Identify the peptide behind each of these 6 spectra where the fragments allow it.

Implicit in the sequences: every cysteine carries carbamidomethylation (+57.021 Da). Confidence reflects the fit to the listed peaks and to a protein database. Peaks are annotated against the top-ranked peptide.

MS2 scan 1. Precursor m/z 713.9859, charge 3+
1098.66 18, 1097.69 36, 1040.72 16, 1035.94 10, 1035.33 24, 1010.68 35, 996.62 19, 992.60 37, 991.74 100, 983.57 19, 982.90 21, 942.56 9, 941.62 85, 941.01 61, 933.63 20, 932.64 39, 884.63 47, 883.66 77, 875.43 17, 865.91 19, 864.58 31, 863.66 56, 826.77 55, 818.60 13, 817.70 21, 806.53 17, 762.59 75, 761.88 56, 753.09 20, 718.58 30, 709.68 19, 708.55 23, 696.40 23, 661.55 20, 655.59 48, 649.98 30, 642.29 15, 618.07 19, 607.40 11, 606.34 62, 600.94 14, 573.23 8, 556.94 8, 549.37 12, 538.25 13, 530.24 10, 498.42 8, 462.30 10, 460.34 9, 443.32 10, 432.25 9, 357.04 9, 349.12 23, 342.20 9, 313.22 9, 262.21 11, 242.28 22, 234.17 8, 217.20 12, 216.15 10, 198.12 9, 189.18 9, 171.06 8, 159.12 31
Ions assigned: 262.21 is y2, 349.12 is y3, 462.30 is y4, 606.34 is y6, 806.53 is y8, 863.66 is y9, 1010.68 is y10, 1097.69 is y11, 618.07 is y12^2, 718.58 is y14^2, 761.88 is y15^2, 826.77 is y16^2, 883.66 is y17^2, 941.01 is y18^2, 991.74 is y19^2, 661.55 is y19^3, 1035.33 is y20^2, 159.12 is b2, 753.09 is y15-18^2, 242.28 is b3-18, 556.94 is b11-18^2, 549.37 is y5 or y11^2, 607.40 is y6 13C, 864.58 is y9 13C, 1098.66 is y11 13C
Candidates, best first:
#1 ASTN(deam)NESSNHSFGSLGSLSDK (0.45)
#2 ASTNN(deam)ESSNHSFGSLGSLSDK (0.30)
#3 ASTNNESSN(deam)HSFGSLGSLSDK (0.20)
The doubt is over which residue is modified.

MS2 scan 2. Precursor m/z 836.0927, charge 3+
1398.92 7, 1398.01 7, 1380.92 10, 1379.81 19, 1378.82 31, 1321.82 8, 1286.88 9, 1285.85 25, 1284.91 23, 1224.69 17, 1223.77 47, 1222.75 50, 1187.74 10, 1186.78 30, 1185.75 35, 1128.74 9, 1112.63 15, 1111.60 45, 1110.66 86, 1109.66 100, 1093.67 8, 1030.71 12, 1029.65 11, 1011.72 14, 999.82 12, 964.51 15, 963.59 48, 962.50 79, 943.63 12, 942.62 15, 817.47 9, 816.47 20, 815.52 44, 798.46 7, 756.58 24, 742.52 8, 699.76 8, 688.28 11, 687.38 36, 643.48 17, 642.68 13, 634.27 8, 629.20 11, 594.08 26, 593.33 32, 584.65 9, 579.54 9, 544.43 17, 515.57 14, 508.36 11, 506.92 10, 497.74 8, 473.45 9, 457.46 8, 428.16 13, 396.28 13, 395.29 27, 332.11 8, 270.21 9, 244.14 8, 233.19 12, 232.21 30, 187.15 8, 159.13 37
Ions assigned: 232.21 is y2, 395.29 is y3, 508.36 is y4, 756.58 is b7, 942.62 is b8, 1029.65 is b9, 515.57 is b9^2, 1128.74 is b10, 1185.75 is b11, 593.33 is b11^2, 1284.91 is b12, 1398.01 is b13, 699.76 is b13^2, 1011.72 is b9-18, 584.65 is b11-18^2, 159.13 is imm(W), 943.63 is b8 13C, 1186.78 is b11 13C, 1398.92 is b13 13C
Candidates, best first:
#1 ISNKVDVWSVGVIFYQ(deam)CLYGR with an M+2 precursor (0.80)
#2 ISNKVDVWSVGVIFYQCLYGR with an M+3 precursor (0.05)
Either deamidation, or the instrument picked a heavier isotope.

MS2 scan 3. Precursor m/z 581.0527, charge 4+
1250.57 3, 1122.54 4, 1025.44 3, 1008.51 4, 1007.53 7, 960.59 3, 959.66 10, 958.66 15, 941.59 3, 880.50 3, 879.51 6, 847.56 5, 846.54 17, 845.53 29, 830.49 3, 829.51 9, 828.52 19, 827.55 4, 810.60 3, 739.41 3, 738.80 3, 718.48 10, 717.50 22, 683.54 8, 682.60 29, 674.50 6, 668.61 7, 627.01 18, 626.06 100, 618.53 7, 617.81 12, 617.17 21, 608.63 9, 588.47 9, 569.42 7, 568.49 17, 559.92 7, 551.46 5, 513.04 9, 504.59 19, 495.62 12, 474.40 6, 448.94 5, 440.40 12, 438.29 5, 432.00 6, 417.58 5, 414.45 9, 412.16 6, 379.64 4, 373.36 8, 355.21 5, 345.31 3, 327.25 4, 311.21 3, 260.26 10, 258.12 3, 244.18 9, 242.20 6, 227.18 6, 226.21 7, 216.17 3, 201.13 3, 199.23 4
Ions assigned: 260.26 is y2, 373.36 is y3, 474.40 is y4, 588.47 is y5, 717.50 is y6, 845.53 is y7, 958.66 is y8, 226.21 is b2, 879.51 is b8, 440.40 is b8^2, 1007.53 is b9, 504.59 is b9^2, 568.49 is b10^2, 1250.57 is b11, 626.06 is b11^2, 682.60 is b12^2, 827.55 is y7-18, 828.52 is y7-17, 941.59 is y8-17, 345.31 is a3, 718.48 is y6 13C, 846.54 is y7 13C, 880.50 is b8 13C, 959.66 is y8 13C, 1008.51 is b9 13C
Candidates, best first:
#1 KPFGHN(-nh3)QSQQDILQENTILK (0.50)
#2 KPFGHNQ(-nh3)SQQDILQENTILK (0.10)
#3 KPFGHNQSQ(-nh3)QDILQENTILK (0.05)
The doubt is over which residue is modified.

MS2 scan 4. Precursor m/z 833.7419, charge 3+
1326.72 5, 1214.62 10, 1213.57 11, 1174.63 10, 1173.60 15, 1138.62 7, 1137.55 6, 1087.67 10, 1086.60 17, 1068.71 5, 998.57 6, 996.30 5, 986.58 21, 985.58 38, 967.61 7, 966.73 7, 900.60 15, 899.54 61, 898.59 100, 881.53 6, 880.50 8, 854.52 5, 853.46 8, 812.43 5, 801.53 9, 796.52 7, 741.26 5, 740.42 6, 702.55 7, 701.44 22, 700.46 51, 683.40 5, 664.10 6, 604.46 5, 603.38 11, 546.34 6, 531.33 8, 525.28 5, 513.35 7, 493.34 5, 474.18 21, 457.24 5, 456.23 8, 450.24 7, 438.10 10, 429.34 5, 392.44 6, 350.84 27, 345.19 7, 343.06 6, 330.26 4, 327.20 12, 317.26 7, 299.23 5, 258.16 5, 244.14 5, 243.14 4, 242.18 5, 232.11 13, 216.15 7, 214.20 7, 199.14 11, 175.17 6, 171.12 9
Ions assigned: 175.17 is y1, 317.26 is y3, 546.34 is y6, 603.38 is y7, 700.46 is y8, 350.84 is y8^2, 898.59 is y10, 985.58 is y11, 493.34 is y11^2, 1086.60 is y12, 1173.60 is y13, 232.11 is b3, 345.19 is b4, 474.18 is b5, 531.33 is b6, 812.43 is b9, 998.57 is b10, 1213.57 is b12, 1326.72 is b13, 664.10 is b13^2, 299.23 is y3-18, 683.40 is y8-17, 880.50 is y10-18, 967.61 is y11-18, 214.20 is b3-18, 327.20 is b4-18, 456.23 is b5-18, 513.35 is b6-18, 801.53 is y9 or b16^2, 604.46 is y7 13C, 701.44 is y8 13C, 899.54 is y10 13C, 986.58 is y11 13C, 1087.67 is y12 13C, 1174.63 is y13 13C, 1214.62 is b12 13C
Candidates, best first:
#1 SGSLEGPPSWSQLSTSPTPGSAAAAR (0.99)
Peptide ends: one end was not made by the enzyme

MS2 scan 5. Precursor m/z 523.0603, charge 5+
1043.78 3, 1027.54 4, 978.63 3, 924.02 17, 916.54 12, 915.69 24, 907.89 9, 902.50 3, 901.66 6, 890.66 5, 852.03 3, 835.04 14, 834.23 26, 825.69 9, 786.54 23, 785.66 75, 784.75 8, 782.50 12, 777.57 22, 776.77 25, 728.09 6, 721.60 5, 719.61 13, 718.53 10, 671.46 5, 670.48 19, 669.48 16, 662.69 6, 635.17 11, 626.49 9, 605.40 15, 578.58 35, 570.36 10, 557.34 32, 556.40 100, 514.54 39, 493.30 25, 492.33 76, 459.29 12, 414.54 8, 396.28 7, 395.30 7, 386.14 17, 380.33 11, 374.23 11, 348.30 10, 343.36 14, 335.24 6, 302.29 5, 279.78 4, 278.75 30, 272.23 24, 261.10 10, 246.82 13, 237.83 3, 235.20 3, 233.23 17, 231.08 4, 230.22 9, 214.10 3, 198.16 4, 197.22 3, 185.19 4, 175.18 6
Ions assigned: 175.18 is y1, 459.29 is y3, 556.40 is y4, 278.75 is y4^2, 669.48 is y5, 335.24 is y5^2, 782.50 is y6, 396.28 is b6^2, 890.66 is b7, 1027.54 is b8, 514.54 is b8^2, 728.09 is b12^2, 834.23 is b14^2, 915.69 is b15^2, 626.49 is b10-18^2, 230.22 is a2 or y3^2, 785.66 is b13^2 or y19^3, 557.34 is y4 13C
Candidates, best first:
#1 KEDRFDVHQ(deam)LANDPYLLPHM(ox)R (0.55)
#2 KEDRFDVHQLAN(deam)DPYLLPHM(ox)R (0.40)
The doubt is over which residue is modified.

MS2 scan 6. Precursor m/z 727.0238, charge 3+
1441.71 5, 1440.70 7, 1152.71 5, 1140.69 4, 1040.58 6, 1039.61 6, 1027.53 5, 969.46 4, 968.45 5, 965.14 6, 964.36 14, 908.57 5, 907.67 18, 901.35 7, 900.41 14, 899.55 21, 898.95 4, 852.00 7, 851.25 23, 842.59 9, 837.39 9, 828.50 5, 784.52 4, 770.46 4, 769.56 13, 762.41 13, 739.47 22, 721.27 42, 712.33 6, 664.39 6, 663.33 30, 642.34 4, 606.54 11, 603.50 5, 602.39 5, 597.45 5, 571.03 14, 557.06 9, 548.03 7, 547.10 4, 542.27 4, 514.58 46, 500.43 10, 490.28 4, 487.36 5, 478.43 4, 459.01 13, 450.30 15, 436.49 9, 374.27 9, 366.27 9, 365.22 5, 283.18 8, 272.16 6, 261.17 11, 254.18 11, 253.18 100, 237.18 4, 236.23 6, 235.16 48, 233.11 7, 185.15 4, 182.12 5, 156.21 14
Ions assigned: 156.21 is y1, 253.18 is y2, 366.27 is y3, 642.34 is y5, 739.47 is y6, 968.45 is y8, 1039.61 is y9, 1152.71 is y10, 762.41 is b6, 899.55 is b7, 450.30 is b7^2, 1027.53 is b8, 514.58 is b8^2, 1140.69 is b9, 571.03 is b9^2, 606.54 is b10^2, 1440.70 is b12, 769.56 is b13^2, 851.25 is b14^2, 907.67 is b15^2, 964.36 is b16^2, 235.16 is y2-18, 597.45 is b10-18^2, 663.33 is b5 or b11^2, 900.41 is b7 13C, 969.46 is y8 13C, 1441.71 is b12 13C
Candidates, best first:
#1 EDRFDVHQLANDPYLLPH (0.99)
Peptide ends: one end was not made by the enzyme

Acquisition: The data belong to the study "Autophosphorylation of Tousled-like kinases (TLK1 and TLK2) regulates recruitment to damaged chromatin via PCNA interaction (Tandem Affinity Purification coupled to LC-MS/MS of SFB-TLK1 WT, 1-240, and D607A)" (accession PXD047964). Sample species: Homo sapiens. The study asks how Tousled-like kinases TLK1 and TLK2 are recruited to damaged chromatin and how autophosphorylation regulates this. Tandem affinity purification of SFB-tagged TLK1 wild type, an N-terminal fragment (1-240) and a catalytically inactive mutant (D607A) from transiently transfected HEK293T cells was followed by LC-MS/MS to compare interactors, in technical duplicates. The digest was prepared with trypsin. Mass spectrometer: Orbitrap Fusion Lumos. MS2 resolution: low (0.5 m/z tolerance).